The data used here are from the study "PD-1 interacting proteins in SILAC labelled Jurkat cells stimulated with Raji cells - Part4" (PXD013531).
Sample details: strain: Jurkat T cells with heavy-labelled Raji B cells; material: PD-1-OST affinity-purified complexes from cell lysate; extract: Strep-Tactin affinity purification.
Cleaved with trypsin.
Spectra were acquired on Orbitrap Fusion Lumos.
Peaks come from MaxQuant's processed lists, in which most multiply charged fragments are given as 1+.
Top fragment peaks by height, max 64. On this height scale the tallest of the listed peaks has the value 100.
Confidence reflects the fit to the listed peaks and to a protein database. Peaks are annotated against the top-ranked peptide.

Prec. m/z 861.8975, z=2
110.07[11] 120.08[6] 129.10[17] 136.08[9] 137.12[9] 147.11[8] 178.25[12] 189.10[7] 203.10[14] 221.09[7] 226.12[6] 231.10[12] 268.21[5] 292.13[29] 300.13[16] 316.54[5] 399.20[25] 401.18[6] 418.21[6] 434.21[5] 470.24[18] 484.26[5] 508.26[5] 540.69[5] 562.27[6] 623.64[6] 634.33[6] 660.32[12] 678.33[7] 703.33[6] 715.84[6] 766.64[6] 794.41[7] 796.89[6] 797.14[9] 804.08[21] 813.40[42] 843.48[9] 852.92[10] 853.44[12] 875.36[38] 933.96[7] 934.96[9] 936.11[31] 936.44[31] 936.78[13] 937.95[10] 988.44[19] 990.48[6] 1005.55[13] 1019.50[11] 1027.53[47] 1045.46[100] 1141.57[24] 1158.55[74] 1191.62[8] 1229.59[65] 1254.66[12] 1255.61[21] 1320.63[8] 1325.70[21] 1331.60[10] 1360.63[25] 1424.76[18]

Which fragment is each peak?
136.08 immonium Y, 137.12 y1-H2O, 221.09 b2, 292.13 b3, 484.26 y5, 660.32 b7-H2O, 678.33 b7, 875.36 y8, 988.44 y9, 1045.46 y10, 1158.55 y11, 1229.59 y12, 1360.63 y13

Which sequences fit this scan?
{"YGAAMALGIC[Carbamidomethyl]C[Carbamidomethyl]AGTGNK[Label:13C(6)15N(2)]": 0.99}

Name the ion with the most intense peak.
The ion at m/z 1045.46 is y10, corresponding to the last 10 residues (GICCAGTGNK), charge 1+.